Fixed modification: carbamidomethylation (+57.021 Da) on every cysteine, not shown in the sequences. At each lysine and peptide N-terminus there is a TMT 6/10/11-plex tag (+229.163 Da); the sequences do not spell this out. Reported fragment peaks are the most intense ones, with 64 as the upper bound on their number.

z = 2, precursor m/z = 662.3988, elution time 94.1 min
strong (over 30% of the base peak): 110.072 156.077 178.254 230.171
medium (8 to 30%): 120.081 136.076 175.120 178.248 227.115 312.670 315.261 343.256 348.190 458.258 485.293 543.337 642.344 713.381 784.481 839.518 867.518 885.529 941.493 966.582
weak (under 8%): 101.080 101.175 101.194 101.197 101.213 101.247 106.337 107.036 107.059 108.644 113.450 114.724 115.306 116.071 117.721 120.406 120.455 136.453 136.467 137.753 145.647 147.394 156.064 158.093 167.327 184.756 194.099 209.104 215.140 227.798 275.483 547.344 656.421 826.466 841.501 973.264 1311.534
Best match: IAEIQTVIAH
Estimated confidence: 0.99
Other candidates: none
Modified residues: only the fixed ones; Formula: C57[13C]4H103N14[15N]O17; Monoisotopic mass: 1322.7761 Da; Precursor mass error: +5.3 ppm; Cleavages seen: 7 of 9; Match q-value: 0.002; Peptide ends: one end was not made by the enzyme; Order not fixed by the main ion series: A2-E3, V7-I8
Annotated peaks:
| m/z | ion |
|---|---|
| 230.171 | tag ion |
| 110.072 | imm. H |
| 156.077 | y1 |
| 343.256 | b1 |
| 315.261 | a1 |
| 885.529 | b6 |
| 543.337 | b3 |
| 227.115 | y2 |
| 784.481 | b5 |
| 867.518 | b6-H2O |
| 966.582 | b7-H2O |
| 656.421 | b4 |
| 209.104 | y2-H2O |

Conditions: This sample is of Desulfitobacterium hafniense DCB-2 origin. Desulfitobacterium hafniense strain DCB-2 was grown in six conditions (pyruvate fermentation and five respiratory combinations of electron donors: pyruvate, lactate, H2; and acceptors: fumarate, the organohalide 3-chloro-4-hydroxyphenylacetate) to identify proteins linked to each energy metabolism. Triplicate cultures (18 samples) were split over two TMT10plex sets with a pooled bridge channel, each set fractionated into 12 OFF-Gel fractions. The sample: strain: DCB-2; material: cells; extract: OFF-Gel peptide fraction; fraction: 04. Enzymatic digestion was performed using trypsin. Fragment spectra were generated by HCD and measured on Orbitrap Fusion Lumos.